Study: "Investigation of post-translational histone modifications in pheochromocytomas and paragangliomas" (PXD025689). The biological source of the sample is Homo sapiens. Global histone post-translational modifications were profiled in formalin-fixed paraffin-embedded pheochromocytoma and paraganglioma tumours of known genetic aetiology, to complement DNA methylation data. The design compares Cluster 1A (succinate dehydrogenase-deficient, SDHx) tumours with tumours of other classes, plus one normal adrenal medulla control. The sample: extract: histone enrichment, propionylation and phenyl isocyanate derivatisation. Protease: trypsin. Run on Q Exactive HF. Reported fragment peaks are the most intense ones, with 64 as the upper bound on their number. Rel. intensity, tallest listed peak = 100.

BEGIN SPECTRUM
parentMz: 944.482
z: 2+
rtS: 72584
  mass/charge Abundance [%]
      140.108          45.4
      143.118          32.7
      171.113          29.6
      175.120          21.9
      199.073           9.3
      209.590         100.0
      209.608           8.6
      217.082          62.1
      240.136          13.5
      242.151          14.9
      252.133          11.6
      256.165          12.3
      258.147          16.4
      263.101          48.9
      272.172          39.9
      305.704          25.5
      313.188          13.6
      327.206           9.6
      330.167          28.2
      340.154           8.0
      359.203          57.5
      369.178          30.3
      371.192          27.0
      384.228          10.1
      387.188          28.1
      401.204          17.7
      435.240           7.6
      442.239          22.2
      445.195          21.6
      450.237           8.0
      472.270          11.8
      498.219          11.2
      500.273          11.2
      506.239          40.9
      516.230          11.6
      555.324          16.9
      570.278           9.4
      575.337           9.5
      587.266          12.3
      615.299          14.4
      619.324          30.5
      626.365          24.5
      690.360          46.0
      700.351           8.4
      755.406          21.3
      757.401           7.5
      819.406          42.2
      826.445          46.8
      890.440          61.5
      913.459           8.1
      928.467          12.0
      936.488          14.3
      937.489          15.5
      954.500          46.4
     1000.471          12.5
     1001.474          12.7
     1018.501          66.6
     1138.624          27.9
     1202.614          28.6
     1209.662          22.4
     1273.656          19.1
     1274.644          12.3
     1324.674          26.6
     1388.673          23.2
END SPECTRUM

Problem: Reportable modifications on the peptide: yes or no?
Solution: Yes, the following: propionylation on K8 and oxidation on M14.

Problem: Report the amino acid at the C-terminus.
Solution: Arginine (R).

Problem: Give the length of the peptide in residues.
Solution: Number of residues: 17.

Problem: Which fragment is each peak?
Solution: a2 143.118, b2 171.113, y1 175.120, internal-SE-H2O 199.073, internal-SE 217.082, b3-H2O 240.136, internal-AK[Propionyl] 256.165, b3 258.147, y2 272.172, internal-K[Propionyl]Q 313.188, internal-SEL 330.167, y3 359.203, b4-H2O 369.178, internal-DAK[Propionyl] 371.192, internal-AK[Propionyl]Q 384.228, b4 387.188, y4-CH4SO 442.239, internal-SELD 445.195, b5 500.273, y4 506.239, y5-CH4SO 555.324, b6 615.299, y5 619.324, y6-CH4SO 626.365, y6 690.360, y7-CH4SO 755.406, y7 819.406, y8-CH4SO 826.445, y8 890.440, y9-CH4SO 954.500, y9-NH3 1001.474, y9 1018.501, y10-CH4SO 1138.624, y10 1202.614, y11-CH4SO 1209.662, y11 1273.656, y12 1388.673

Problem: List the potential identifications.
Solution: AVSELDAK[Propionyl]QAEAIM[Oxidation]SPR
Certainty: 90%

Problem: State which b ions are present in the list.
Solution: b2, b3, b4, b5 and b6.

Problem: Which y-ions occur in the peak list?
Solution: y1, y2, y3, y4, y5, y6, y7, y8, y9, y10, y11 and y12.

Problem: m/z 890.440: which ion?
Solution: At m/z 890.440: y8, corresponding to the last 8 residues (AEAIMSPR), charge 1+.

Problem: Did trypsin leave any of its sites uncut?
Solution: Count: 0.